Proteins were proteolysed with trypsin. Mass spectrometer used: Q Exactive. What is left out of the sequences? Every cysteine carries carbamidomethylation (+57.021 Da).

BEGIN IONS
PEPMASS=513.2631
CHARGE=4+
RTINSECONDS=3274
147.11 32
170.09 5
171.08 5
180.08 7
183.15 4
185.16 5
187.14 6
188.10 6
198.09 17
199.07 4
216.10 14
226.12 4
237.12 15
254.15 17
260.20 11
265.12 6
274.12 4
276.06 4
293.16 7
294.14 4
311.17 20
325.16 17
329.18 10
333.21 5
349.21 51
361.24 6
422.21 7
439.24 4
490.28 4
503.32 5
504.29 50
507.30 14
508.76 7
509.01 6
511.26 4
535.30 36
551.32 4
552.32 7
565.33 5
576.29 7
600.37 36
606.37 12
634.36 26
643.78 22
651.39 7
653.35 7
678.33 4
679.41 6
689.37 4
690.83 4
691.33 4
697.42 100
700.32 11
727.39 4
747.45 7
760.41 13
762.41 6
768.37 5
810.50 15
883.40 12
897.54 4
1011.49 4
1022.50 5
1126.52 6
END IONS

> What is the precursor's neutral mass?
It is 2049.023 Da, since (m/z − 1.00728) × 4 gives that value.

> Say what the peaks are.
b5-17	535.30
y1	147.11
b6-17	634.36
y10(2+)	643.78
b3-17	325.16
y7	883.40
y11(2+)	700.32
y2	260.20
y5	653.35
b5	552.32
b7-17	747.45
precursor-18(4+)	508.76
b4-17	422.21
b6	651.39
y3	361.24
precursor-17(4+)	509.01
y9	1126.52
y6	768.37
b9-17	1022.50
y4	490.28
b4	439.24
b12-17(2+)	690.83
b9-18(2+)	511.26
y8	1011.49

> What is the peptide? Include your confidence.
QGRPIVICDKDDYETIK
Assignment confidence: very strong
Likely also present: QSLPPGLSVK/2 at m/z 513.30, with b2 216.10, b3 329.18, y3 333.21, y5 503.32, y6 600.37, y7 697.42, y8 810.50, y9 897.54